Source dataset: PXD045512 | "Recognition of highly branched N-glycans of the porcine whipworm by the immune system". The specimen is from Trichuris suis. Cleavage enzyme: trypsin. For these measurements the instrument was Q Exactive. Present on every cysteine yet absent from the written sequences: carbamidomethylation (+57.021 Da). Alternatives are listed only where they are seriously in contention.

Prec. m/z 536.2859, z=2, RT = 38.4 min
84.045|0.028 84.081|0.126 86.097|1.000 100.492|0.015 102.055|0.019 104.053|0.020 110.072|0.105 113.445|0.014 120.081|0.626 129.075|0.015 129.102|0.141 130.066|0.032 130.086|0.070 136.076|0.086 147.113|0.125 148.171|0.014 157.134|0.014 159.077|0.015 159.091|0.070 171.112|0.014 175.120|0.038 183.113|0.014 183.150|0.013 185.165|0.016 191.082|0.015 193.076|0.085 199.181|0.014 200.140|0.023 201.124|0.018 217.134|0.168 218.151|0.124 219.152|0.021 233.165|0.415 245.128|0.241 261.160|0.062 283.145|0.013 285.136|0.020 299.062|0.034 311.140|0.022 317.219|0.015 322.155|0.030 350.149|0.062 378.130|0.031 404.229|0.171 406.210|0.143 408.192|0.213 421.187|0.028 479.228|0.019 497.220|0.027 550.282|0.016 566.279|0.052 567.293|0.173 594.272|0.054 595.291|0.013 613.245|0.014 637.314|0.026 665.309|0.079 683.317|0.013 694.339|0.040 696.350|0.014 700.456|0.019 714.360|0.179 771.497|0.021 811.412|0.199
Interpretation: IFPFYWAK [99%]
Mods: none
Formula: C58H74N10O10
Precursor error: -1.6 ppm
Share of listed intensity explained: 85%
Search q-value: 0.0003
Taxon: Trichuris suis
Matched peaks: {"imm. K-NH3": 84.08, "imm. L/I": 86.10, "imm. F": 120.08, "y1-H2O": 129.10, "y1-NH3": 130.09, "imm. Y": 136.08, "y1": 147.11, "imm. W": 159.09, "y2-H2O": 200.14, "y2-NH3": 201.12, "int. FP-CO": 217.13, "y2": 218.15, "y2 iso1": 219.15, "a2": 233.17, "int. FP": 245.13, "b2": 261.16, "int. FY-CO": 283.15, "int. FY": 311.14, "int. YW-CO": 322.16, "int. YW": 350.15, "y3": 404.23, "y6++": 406.21, "int. PFY": 408.19, "int. YWA": 421.19, "int. FYW": 497.22, "y4": 567.29, "int. PFYW": 594.27, "int. PFYWA": 665.31, "y5": 714.36, "y6": 811.41}